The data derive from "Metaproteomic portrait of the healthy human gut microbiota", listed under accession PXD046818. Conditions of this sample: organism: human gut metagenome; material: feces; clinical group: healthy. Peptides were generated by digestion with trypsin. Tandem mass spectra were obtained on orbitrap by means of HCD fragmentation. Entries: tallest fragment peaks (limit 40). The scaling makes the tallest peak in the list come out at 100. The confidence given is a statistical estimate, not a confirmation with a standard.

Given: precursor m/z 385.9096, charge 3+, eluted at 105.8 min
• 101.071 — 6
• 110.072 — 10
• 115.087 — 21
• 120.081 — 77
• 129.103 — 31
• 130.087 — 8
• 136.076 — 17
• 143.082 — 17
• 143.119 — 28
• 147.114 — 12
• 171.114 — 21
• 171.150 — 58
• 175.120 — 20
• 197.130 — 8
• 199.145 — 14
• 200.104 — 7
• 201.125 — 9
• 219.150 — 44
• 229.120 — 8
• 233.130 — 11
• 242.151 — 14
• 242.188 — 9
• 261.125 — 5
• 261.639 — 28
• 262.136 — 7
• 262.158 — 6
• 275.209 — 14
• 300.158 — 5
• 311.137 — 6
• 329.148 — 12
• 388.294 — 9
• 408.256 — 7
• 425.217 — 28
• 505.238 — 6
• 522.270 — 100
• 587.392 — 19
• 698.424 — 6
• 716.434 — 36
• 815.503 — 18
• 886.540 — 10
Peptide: VVAAVEAQLKK
Estimated confidence: near certain, 99%
Other candidates: -
Modified residues: none
Formula: C52H94N14O15
Mass error: +4.0 ppm
Explained intensity: 38%
Cleavages seen: 8 of 10
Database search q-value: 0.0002
What each peak is: 171.150 is a2; 716.434 is y6; 129.103 is y1-H2O; 587.392 is y5; 815.503 is y7; 199.145 is b2; 275.209 is y2; 242.151 is internal-VAA; 329.148 is internal-EAQ; 147.114 is y1; 886.540 is y8; 388.294 is y3; 242.188 is a3; 130.087 is y1-NH3; 408.256 is y7(2+); 101.071 is imm. Q; 311.137 is internal-EAQ-H2O; 698.424 is y6-H2O; 300.158 is internal-AVE